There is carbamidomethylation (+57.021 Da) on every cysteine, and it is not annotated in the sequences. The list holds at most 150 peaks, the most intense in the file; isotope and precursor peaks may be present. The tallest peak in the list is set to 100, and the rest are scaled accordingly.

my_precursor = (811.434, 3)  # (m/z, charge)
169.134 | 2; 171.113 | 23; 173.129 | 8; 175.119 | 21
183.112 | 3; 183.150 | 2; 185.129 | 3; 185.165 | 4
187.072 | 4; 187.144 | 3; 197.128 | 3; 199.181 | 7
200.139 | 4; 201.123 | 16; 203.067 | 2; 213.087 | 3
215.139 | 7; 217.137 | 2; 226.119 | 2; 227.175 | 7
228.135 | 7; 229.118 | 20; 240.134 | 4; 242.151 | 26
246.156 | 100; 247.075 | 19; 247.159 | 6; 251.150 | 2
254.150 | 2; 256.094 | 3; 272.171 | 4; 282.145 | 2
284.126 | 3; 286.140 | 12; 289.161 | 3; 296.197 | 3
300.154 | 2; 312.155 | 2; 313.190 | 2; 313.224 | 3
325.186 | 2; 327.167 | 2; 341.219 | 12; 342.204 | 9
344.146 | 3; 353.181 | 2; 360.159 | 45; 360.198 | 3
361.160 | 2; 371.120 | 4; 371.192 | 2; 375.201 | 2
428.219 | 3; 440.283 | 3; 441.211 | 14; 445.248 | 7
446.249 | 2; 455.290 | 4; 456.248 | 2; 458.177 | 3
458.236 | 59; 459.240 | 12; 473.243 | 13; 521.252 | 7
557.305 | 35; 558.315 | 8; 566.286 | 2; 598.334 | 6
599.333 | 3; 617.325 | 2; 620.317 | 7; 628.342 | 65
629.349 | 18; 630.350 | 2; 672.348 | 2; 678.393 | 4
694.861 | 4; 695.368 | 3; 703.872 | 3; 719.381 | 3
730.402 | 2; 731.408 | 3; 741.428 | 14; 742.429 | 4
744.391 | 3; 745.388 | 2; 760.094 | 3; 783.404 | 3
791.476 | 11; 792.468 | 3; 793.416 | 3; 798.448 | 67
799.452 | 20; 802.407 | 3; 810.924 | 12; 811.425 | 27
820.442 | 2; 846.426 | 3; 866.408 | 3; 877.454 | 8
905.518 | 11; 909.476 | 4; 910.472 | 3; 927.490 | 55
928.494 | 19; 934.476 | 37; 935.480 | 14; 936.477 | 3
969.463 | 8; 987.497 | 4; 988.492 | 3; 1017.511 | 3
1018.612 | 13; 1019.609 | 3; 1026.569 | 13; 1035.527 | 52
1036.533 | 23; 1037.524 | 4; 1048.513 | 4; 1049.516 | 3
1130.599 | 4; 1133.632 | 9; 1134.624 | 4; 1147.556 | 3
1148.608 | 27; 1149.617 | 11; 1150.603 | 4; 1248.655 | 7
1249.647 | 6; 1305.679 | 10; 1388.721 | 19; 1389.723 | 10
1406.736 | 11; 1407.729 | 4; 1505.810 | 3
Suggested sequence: GLAVVTHINLN(deam)DGTVEGLAVPDAR, very high
Modifications: deamidation on N11; Molecular formula: C105H174N30O36; Cleavages seen: 20 of 23; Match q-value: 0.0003; From protein: Carbamoyl phosphate synthase small chain (carA, Q1D6L7); Position in protein: 321-344; Observed mass: 2431.280 Da
Assignments: 246.156: y2 | 798.448: y8 | 628.342: y6 | 458.236: y4 | 927.490: y9 | 557.305: y5 | 242.151: b3 | 171.113: b2 | 175.119: y1 | 799.452: y8 isotope | 229.118: int. LN(deam) | 928.494: y9 isotope | 1388.721: b14-H2O | 629.349: y6 isotope | 201.123: int. VT | 741.428: y7 | 441.211: y4-NH3 | 1026.569: y10 | 1018.612: b10 | 459.240: y4 isotope | 286.140: int. VEG | 341.219: b4 | 1406.736: b14 | 905.518: b9 | 791.476: b8 | 1305.679: b13 | 1389.723: b14-H2O isotope | 1133.632: b11 | 558.315: b11-H2O++ | 173.129: int. VT-CO | 1248.655: b12 | 228.135: int. IN | 247.159: y2 isotope | 1249.647: b12 isotope | 678.393: b7 | 909.476: y9-H2O | 200.139: int. IN-CO | 694.861: b14-H2O++ | 742.429: y7 isotope | 187.072: int. EG | 1407.729: b14 isotope | 183.112: int. VT-H2O | 1019.609: b10 isotope | 1505.810: b15 | 197.128: int. VP | 744.391: b15-H2O++ | 313.224: a4 | 213.087: int. PD | 695.368: b14-H2O++ isotope | 344.146: int. LN(deam)D | 910.472: y9-H2O isotope | 846.426: b17++ | 284.126: int. PDA | 185.129: int. LA | 440.283: b5 | 703.872: b14++ | 300.154: int. EGL | 169.134: int. VP-CO | 371.192: int. EGLA | 630.350: y6 2nd isotope | 312.155: int. VPD | 456.248: int. INLN(deam) | 251.150: int. HI | 282.145: int. EGL-H2O

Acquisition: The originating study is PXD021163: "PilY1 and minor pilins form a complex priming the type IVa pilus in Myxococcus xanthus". The biological material was derived from Myxococcus xanthus DK 1622. Conditions of this sample: strain: DK1622 derivative. For digestion, trypsin was used. Spectra were acquired on Q Exactive.